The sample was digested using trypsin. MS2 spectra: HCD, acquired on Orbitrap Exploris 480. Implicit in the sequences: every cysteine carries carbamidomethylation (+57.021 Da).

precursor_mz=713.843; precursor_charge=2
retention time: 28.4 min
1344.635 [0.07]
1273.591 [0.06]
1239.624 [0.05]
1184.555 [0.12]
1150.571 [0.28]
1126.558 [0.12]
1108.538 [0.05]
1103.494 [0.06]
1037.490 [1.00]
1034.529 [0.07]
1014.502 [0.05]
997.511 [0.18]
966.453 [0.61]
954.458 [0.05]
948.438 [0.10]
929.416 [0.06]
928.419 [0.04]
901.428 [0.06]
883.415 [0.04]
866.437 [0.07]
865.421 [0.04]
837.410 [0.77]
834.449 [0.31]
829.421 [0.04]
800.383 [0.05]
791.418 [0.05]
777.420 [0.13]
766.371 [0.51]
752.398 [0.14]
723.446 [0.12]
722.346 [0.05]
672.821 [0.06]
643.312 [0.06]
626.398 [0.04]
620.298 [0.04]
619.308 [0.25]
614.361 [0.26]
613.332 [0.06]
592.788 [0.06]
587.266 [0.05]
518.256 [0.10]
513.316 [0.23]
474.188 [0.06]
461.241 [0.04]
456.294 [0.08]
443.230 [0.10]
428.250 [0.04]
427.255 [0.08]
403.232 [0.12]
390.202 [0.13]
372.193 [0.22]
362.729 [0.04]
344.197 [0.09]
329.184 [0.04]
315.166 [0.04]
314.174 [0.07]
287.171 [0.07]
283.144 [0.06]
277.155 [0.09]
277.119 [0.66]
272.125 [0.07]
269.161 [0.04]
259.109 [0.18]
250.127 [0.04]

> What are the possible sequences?
EFIAEAFTDVER
Assignment confidence: confident

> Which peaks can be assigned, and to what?
259.109 → b2-H2O
272.125 → int(AEA)
277.119 → b2
314.174 → int(IAE)
372.193 → b3-H2O
390.202 → b3
403.232 → y3
443.230 → b4-H2O
461.241 → b4
518.256 → y4
619.308 → y5
643.312 → b6-H2O
766.371 → y6
837.410 → y7
948.438 → y8-H2O
966.453 → y8
1037.490 → y9
1150.571 → y10
Apparently also in the isolation window: GTGVISAEDAIEYGYTGPALR, charge 3, m/z 714.02; its peaks: b4 315.166, b5 428.250, y4 456.294, y5 513.316, y6 614.361, y8 834.449, b10 901.428, y9 997.511, y10 1126.558